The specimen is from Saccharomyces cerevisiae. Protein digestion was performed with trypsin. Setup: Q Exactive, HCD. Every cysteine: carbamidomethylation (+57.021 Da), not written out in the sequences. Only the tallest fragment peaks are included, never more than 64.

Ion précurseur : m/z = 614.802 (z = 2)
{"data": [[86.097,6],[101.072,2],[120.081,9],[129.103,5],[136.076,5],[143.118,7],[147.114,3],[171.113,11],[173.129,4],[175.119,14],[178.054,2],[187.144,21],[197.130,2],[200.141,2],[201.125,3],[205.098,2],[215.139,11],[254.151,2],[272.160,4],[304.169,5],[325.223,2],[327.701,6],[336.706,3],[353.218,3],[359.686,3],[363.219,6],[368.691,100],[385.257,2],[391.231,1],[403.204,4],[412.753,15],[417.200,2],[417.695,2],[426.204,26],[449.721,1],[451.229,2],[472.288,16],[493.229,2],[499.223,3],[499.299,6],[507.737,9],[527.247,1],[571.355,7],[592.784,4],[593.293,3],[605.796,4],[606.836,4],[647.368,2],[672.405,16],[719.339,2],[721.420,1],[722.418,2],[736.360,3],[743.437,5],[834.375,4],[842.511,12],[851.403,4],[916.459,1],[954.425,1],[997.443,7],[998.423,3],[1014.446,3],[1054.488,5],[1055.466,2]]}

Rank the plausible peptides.
TIYN(+0.98)ERFER
How sure: 99%

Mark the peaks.
175.119 (y1), 451.229 (y3), 304.169 (y4²⁺), 368.691 (y5²⁺), 851.403 (y6), 426.204 (y6²⁺), 507.737 (y7²⁺), 215.139 (b2), 493.229 (b4), 1054.488 (b8), 719.339 (y5-NH3), 359.686 (y5-H2O²⁺), 834.375 (y6-NH3), 417.200 (y6-H2O²⁺), 417.695 (y6-NH3²⁺), 997.443 (y7-NH3), 499.223 (y7-NH3²⁺), 197.130 (b2-H2O), 187.144 (a2), 605.796 (precursor-H2O²⁺), 86.097 (L/I immonium), 120.081 (F immonium), 136.076 (Y immonium)

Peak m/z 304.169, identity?
The identity of the m/z 304.169 peak is y4²⁺: the last 4 residues (RFER), charge 2+.

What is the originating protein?
5'-3' exoribonuclease 1 (XRN1, P22147), residues 502 to 510.